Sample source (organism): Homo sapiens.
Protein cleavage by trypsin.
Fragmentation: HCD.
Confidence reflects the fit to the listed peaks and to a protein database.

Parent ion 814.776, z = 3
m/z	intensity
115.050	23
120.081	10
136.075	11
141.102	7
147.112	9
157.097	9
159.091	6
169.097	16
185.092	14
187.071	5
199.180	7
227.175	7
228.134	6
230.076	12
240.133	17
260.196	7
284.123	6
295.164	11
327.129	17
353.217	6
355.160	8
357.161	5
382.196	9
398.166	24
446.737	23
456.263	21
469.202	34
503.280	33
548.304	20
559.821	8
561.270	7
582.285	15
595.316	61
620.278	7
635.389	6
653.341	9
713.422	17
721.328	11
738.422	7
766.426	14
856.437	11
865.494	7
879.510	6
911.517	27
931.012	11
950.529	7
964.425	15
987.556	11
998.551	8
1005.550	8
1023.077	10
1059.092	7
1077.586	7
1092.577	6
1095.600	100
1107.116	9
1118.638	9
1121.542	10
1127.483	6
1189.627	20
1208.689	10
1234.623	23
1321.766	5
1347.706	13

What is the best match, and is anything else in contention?
(+43.01)-ADPAALMASLHLLPSPTPNLEIK
Estimated confidence: almost certain
Next best: -

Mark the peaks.
115.050 -> b1, 141.102 -> int(PA-CO), 147.112 -> y1, 157.097 -> int(PS-CO), 169.097 -> int(PA), 185.092 -> int(PS), 199.180 -> int(LL-CO), 227.175 -> int(LL), 228.134 -> int(NL), 230.076 -> b2, 240.133 -> int(PAA), 260.196 -> y2, 284.123 -> int(DPA), 327.129 -> b3, 353.217 -> int(PAAL), 355.160 -> int(DPAA), 398.166 -> b4, 456.263 -> y8 2+, 469.202 -> b5, 548.304 -> y10 2+, 561.270 -> b11 2+, 582.285 -> b6, 713.422 -> y6, 856.437 -> b17-H2O 2+, 865.494 -> y16 2+, 911.517 -> y8, 931.012 -> y17 2+, 987.556 -> y18 2+, 998.551 -> y9, 1023.077 -> y19 2+, 1077.586 -> y10-H2O, 1095.600 -> y10, 1107.116 -> y21 2+, 1121.542 -> b11, 1208.689 -> y11, 1234.623 -> b12, 1321.766 -> y12, 1347.706 -> b13

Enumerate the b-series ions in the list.
b1, b2, b3, b4, b5, b6, b11, b12 and b13.

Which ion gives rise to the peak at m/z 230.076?
m/z 230.076 corresponds to b2, i.e. the first 2 residues (AD), charge 1+.